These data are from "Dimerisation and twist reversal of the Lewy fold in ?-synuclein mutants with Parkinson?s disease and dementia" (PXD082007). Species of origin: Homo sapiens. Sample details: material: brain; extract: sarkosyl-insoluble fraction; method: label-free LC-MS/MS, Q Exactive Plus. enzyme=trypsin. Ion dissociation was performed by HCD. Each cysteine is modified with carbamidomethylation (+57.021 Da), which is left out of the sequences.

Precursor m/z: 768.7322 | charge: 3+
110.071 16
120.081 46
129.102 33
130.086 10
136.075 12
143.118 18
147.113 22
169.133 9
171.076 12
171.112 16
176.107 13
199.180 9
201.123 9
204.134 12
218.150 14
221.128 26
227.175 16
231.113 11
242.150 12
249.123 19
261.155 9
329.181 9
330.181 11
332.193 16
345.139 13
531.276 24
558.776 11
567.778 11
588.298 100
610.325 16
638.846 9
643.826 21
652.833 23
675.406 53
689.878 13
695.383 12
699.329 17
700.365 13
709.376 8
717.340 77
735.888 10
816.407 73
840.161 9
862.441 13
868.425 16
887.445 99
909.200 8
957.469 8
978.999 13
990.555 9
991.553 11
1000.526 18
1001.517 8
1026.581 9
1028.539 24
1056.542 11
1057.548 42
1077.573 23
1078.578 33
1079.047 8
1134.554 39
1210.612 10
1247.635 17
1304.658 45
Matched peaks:
  147.113 y1 +K
  218.150 y2 +A
  531.276 y5 +PSE
  588.298 y6 +G
  717.340 y7 +E
  816.407 y8 +V
  887.445 y9 +A
  1000.526 y10 +L
  1057.548 y11 +G
  978.999 y21++
  1028.539 y22++ +V
  249.123 b2 +FT
  862.441 b8
  1134.554 b12
  567.778 b12++
  1247.635 b13 +L
  1304.658 b14 +G
  652.833 b14++
  709.376 b15++ +L
  129.102 y1-H2O
  130.086 y1-NH3
  201.123 y2-NH3
  329.181 y3-H2O
  699.329 y7-H2O
  231.113 b2-H2O
  330.181 b3-H2O
  558.776 b12-H2O++
  643.826 b14-H2O++
  700.365 b15-H2O++
  735.888 b16-H2O++
  221.128 a2
  143.118 internal GL-CO
  171.112 internal GL
  242.150 internal GLA
  120.081 immonium F
First choice: FTVETRGAGTGGLGLAVEGPSEAK 0.99
Modified residues: none; Error: -0.4 ppm; Explained intensity: 70%; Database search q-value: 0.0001; Organism: Homo sapiens; Measured neutral mass: 2303.175 Da; Order taken from the database: F1-T2, E4-A8, G9-G12, P20-E22